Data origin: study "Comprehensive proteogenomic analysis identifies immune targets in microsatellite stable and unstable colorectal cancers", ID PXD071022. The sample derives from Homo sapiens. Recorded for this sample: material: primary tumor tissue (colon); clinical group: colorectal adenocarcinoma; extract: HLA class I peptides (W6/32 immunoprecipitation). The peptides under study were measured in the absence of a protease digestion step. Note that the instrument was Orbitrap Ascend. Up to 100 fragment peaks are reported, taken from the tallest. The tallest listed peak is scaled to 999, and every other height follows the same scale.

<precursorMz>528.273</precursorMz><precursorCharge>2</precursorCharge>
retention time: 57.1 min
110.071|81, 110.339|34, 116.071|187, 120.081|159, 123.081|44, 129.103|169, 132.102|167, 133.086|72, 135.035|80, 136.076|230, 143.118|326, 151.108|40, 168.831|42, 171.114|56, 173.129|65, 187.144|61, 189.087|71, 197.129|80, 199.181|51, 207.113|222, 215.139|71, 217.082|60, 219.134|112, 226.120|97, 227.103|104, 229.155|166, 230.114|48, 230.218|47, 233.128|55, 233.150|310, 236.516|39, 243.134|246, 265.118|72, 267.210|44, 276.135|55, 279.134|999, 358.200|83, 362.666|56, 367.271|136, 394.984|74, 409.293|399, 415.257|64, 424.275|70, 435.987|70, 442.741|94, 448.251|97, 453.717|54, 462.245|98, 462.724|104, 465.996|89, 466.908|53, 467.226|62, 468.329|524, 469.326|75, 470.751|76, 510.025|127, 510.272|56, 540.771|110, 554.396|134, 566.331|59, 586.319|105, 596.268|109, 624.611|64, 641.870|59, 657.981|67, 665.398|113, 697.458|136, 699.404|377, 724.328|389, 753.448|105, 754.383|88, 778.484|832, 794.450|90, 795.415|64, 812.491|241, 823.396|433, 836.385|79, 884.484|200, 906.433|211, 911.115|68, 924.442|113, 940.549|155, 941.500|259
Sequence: SELHEQVTL [firm, 99%]
PTMs: none | Chemical formula: C45H74N12O17 | Calculated mass: 1054.5295 Da | Bonds covered: 6 of 8 | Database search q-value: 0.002 | Taxon: Homo sapiens | Precursor neutral mass: 1054.531 Da | Residues the ladder does not order: S1-E2, L3-H4
Peak identities: 823.396 b7, 724.328 b6, 233.150 y2, 906.433 b8-H2O, 132.102 y1, 924.442 b8, 596.268 b5, 462.724 b8^2, 110.071 imm. H, 215.139 y2-H2O, 189.087 a2, 467.226 b4, 217.082 b2, 362.666 b6^2, 453.717 b8-H2O^2